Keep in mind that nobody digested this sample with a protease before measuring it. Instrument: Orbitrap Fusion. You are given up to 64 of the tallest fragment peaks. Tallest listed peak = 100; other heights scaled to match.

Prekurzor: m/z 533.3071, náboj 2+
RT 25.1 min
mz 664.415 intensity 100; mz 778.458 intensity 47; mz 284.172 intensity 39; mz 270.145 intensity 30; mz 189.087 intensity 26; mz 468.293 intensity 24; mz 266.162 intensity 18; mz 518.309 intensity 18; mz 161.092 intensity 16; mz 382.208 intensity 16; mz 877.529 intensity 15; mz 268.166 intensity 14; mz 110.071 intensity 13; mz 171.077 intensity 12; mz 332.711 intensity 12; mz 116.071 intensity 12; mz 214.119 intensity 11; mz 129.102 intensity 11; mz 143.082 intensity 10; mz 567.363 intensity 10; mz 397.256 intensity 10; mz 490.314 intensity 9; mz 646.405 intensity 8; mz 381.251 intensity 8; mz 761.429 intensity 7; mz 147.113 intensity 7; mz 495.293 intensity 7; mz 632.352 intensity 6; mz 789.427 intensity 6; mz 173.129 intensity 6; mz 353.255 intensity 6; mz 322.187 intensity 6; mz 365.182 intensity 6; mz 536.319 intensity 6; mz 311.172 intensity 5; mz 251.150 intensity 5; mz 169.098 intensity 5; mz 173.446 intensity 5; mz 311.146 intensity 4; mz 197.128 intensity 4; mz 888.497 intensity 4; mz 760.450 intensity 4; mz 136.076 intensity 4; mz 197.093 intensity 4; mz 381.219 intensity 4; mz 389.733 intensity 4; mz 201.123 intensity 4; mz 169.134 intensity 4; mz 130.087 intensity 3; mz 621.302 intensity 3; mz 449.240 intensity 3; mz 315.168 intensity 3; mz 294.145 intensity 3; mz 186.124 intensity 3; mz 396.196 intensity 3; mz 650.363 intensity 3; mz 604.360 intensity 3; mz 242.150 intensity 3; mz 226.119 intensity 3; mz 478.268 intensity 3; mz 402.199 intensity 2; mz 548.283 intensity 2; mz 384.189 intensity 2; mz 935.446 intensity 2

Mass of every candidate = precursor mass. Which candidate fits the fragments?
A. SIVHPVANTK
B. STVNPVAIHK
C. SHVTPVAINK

(B)

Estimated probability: 99%
Labelled peaks: 110.071 [imm H], 129.102 [y1-H2O+], 130.087 [y1-NH3+], 147.113 [y1+], 161.092 [a2+], 169.134 [internal-PV-CO], 171.077 [b2-H2O+], 173.129 [internal-TV-CO], 186.124 [internal-VN-CO], 189.087 [b2+], 197.128 [internal-PV], 201.123 [internal-TV], 214.119 [internal-VN], 251.150 [internal-IH], 266.162 [y2-H2O+], 268.166 [internal-PVA], 270.145 [b3-H2O+], 284.172 [y2+], 311.172 [internal-VNP], 315.168 [internal-TVN], 322.187 [internal-AIH], 332.711 [y6++], 381.219 [y7-NH3++], 381.251 [internal-PVAI], 382.208 [internal-NPVA], 384.189 [b4-H2O+], 389.733 [y7++], 397.256 [y3+], 402.199 [b4+], 468.293 [y4+], 518.309 [internal-PVAIH], 567.363 [y5+], 664.415 [y6+], 761.429 [y7-NH3+], 778.458 [y7+], 877.529 [y8+]